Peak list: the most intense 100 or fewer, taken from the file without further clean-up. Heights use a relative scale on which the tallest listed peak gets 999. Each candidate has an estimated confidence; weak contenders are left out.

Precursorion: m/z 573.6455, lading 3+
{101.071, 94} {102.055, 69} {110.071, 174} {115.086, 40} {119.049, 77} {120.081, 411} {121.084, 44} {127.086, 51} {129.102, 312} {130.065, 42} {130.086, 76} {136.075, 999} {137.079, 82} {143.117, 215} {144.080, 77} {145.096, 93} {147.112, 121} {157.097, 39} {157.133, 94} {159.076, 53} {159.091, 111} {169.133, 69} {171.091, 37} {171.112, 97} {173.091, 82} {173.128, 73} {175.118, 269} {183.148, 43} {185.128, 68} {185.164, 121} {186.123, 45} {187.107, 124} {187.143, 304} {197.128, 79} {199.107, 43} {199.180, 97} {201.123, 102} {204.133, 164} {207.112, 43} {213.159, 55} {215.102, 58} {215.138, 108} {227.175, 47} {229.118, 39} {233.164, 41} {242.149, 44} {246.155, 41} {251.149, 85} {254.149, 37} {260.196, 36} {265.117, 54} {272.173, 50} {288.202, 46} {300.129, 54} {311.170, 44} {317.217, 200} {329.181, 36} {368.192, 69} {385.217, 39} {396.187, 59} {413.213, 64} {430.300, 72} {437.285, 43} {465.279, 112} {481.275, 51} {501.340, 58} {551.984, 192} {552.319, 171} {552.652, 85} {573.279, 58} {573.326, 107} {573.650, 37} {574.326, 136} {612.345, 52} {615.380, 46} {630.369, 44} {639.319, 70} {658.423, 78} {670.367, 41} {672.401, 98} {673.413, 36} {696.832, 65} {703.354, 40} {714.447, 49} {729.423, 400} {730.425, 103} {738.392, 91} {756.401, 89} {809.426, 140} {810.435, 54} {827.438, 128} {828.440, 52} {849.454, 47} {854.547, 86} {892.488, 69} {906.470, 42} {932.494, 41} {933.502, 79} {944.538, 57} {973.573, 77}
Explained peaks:
* 147.112 = y1 +K
* 204.133 = y2 +G
* 317.217 = y3 +L
* 430.300 = y4 +L
* 501.340 = y5 +A
* 615.380 = y6 +N
* 672.401 = y7 +G
* 729.423 = y8 +G
* 892.488 = y9 +Y
* 215.138 = b2 +TI
* 465.279 = b4 +LH
* 612.345 = b5 +F
* 756.401 = b7 +GS
* 827.438 = b8 +A
* 129.102 = y1-H2O
* 130.086 = y1-NH3
* 186.123 = y2-H2O
* 187.107 = y2-NH3
* 197.128 = b2-H2O
* 738.392 = b7-H2O
* 187.143 = a2
* 437.285 = a4
* 143.117 = LG-CO internal
* 157.133 = AL-CO internal
* 159.076 = SA internal
* 171.112 = LG internal
* 185.128 = AL internal
* 199.180 = IL-CO internal
* 227.175 = IL internal
* 251.149 = LH internal
* 300.129 = GGNA internal
* 110.071 = H immonium
* 120.081 = F immonium
* 136.075 = Y immonium
* 121.084 = F immonium M+1
* 137.079 = Y immonium M+1
* 730.425 = y8 M+1
* 828.440 = b8 M+1
Candidates, best first:
* TILHFGSAYGGNALLGK, 99%
Molecular formula: C79H123N21O22
Theoretical neutral mass: 1717.9152 Da
Error: -0.3 ppm
Share of listed intensity explained: 56%
Backbone bonds with an ion: 13 of 16
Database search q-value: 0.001
Measured neutral mass: 1717.915 Da
Order not fixed by the main ion series: T1-I2, L3-H4, G6-S7

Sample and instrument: Recorded for this sample: organism: Homo sapiens; material: ancient dental calculus; protein fraction: insoluble (GuHCl). Protein digestion was performed with trypsin.